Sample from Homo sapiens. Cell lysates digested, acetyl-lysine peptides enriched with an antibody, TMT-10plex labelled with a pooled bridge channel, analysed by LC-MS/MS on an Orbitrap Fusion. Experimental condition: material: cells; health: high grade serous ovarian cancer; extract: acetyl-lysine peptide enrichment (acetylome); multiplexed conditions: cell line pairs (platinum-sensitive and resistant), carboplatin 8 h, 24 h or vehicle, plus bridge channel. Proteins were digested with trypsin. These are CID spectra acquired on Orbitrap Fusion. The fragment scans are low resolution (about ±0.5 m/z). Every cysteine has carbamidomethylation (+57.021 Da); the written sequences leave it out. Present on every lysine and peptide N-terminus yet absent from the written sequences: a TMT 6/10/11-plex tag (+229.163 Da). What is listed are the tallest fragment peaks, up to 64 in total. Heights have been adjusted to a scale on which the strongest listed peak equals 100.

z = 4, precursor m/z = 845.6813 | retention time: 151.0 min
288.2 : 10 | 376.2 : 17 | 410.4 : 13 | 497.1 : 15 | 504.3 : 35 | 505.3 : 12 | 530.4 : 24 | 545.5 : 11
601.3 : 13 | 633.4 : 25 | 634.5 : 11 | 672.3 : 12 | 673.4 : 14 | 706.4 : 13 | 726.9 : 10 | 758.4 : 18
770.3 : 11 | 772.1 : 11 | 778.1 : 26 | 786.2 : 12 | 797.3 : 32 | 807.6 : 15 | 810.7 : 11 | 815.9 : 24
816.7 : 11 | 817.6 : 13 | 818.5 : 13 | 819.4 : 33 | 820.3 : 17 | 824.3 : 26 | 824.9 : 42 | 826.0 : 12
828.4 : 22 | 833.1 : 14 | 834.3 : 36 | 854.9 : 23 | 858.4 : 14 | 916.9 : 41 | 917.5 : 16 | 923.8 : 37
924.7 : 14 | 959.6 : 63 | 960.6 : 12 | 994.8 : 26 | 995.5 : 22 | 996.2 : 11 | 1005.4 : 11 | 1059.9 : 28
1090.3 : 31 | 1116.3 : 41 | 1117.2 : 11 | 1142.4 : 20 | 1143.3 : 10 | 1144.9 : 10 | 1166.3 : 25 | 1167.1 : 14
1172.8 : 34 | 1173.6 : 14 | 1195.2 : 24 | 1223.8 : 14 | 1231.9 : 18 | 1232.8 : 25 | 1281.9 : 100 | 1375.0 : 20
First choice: SYILTQGPLPNTCGHFWEMVWEQK [0.90]
Mods: only the fixed ones | Formula: C150[13C]8H233N35[15N]2O41S2 | Explained intensity: 22% | Bond coverage: 10 of 23 | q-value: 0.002 | From protein: Tyrosine-protein phosphatase non-receptor type 1 (PTPN1, P18031) | Neutral mass: 3378.696 Da | Residues whose order the peaks leave open: S1-L4, Q6-L9, P10-G14, H15-E18
Ion assignments: y1 376.2, y4++ 410.4, y2 504.3, y2 13C 505.3, y3 633.4, y3 13C 634.5, b4 706.4, y15+++ 726.9, b5 807.6, y4 819.4, y4 13C 820.3, y10++ 824.9, b6-H2O 917.5, b18++ 1166.3, b19++ 1231.9